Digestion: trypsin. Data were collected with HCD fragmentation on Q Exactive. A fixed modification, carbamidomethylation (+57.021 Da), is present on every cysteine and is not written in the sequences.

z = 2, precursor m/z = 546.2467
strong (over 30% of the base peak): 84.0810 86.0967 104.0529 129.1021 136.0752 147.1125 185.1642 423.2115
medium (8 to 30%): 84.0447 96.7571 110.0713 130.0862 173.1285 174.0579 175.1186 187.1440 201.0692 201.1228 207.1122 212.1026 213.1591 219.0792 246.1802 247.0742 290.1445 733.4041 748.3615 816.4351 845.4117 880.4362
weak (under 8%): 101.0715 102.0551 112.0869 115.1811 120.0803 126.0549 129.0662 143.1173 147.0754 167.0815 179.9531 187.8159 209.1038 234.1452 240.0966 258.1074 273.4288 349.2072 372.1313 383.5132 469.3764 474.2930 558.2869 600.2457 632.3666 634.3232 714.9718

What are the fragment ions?
147.1125 -> y1, 246.1802 -> y2, 474.2930 -> y4, 634.3232 -> y5, 748.3615 -> y6, 845.4117 -> y7, 423.2115 -> y7++, 247.0742 -> b2, 129.1021 -> y1-H2O, 130.0862 -> y1-NH3, 219.0792 -> a2, 372.1313 -> PNC internal, 600.2457 -> PNCVE internal, 84.0447 -> imm(E-H2O), 84.0810 -> imm(K-NH3), 102.0551 -> imm(E), 104.0529 -> imm(M)

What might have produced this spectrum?
1) MDPNCVEVK	0.99

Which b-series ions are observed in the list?
b2.

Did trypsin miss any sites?
There are none.